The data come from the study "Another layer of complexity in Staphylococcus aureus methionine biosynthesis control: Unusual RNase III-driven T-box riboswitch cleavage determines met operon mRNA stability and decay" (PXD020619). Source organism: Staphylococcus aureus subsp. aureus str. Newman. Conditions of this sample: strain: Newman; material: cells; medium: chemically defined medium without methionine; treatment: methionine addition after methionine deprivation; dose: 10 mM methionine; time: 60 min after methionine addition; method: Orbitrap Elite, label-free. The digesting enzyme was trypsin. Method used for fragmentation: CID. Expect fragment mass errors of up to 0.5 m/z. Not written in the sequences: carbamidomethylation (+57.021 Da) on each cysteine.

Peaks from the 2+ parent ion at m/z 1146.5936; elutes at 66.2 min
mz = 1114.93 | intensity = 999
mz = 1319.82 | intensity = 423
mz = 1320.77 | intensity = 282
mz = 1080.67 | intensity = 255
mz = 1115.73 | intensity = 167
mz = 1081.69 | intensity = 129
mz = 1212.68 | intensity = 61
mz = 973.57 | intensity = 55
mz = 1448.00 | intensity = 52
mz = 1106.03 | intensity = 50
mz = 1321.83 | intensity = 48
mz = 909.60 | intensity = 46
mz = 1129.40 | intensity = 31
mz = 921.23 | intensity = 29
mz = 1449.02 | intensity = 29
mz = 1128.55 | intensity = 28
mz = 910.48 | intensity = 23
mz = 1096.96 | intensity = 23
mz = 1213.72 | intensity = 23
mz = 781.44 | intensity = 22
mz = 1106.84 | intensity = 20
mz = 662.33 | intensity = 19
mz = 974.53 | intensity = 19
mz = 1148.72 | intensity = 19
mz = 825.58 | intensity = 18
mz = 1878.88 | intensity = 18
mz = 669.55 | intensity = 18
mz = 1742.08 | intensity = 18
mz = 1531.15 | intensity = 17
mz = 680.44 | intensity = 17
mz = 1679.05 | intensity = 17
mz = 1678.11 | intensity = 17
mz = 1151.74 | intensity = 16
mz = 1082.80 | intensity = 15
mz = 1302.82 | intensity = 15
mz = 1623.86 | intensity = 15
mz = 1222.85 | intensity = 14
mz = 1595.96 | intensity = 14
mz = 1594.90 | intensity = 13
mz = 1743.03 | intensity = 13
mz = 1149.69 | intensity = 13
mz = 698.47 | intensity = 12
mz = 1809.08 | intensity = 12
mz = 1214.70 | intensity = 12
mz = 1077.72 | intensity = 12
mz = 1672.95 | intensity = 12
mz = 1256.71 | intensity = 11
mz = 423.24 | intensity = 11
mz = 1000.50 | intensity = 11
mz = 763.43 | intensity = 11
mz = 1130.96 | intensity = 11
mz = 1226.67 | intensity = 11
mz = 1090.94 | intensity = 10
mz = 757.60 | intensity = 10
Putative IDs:
- YGSGSVFM[+15.9949]KPAAPGTGVIAGGPVR [0.90]
Precursor mass error: -0.3 ppm | Matched intensity: 45% | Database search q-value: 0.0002 | Source protein: Small ribosomal subunit protein uS5 (rpsE, A6QJ75) | Protein positions: 89-112 | Taxon: Staphylococcus aureus | Neutral mass: 2291.173 Da
Fragment annotation: [(1319.82, "y15"), (1320.77, "y15 iso1"), (1080.67, "y12"), (1081.69, "y12 iso1"), (1212.68, "b12"), (973.57, "b9"), (1448.00, "y16"), (909.60, "y10-NH3"), (921.23, "y19++"), (1449.02, "y16 iso1"), (910.48, "y10-NH3 iso1"), (1213.72, "b12 iso1"), (974.53, "b9 iso1"), (825.58, "y9"), (669.55, "y7"), (1623.86, "b17")]